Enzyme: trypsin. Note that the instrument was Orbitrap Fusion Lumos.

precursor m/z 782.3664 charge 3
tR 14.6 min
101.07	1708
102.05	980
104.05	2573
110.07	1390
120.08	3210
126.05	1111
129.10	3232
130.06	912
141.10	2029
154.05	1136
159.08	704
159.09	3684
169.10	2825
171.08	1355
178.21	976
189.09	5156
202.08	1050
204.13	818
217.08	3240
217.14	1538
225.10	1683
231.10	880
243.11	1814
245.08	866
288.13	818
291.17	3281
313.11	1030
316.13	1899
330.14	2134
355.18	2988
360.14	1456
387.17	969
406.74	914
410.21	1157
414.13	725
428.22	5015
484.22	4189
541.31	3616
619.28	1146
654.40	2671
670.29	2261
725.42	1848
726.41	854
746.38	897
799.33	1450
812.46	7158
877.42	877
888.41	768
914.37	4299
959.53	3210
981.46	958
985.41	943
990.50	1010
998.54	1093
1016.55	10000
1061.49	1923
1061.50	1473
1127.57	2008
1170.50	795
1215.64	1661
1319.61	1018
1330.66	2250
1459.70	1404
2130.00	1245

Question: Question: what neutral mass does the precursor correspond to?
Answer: With 1.00728 as the proton mass, (m/z − 1.00728) × 3 = 2344.077 Da.

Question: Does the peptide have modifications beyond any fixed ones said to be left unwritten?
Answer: No, there is none to report.

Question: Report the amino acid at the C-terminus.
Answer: Lysine, symbol K.

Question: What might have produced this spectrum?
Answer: {"SEPAWEWEDAQGFSALLHSGK": "near certain"}

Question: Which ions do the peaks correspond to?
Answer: 1016.55 (y10) | 812.46 (y8) | 189.09 (a2) | 428.22 (y4) | 484.22 (internal-EPAW) | 159.09 (imm. W) | 541.31 (y5) | 291.17 (y3) | 217.08 (b2) | 129.10 (y1-H2O) | 120.08 (imm. F) | 959.53 (y9) | 355.18 (internal-PAW) | 169.10 (internal-PA) | 654.40 (y6) | 670.29 (internal-PAWEW) | 1330.66 (y13) | 141.10 (internal-PA-CO) | 1127.57 (y11-NH3) | 316.13 (internal-WE) | 725.42 (y7) | 101.07 (imm. Q) | 225.10 (internal-HS) | 1215.64 (y12) | 1459.70 (y14) | 110.07 (imm. H) | 410.21 (y4-H2O) | 998.54 (y10-H2O) | 102.05 (imm. E) | 387.17 (internal-AWE) | 406.74 (y8 2+) | 245.08 (internal-ED) | 204.13 (y2) | 288.13 (internal-WE-CO) | 159.08 (internal-SA)

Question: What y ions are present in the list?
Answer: y2, y3, y4, y5, y6, y7, y8, y9, y10, y12, y13 and y14.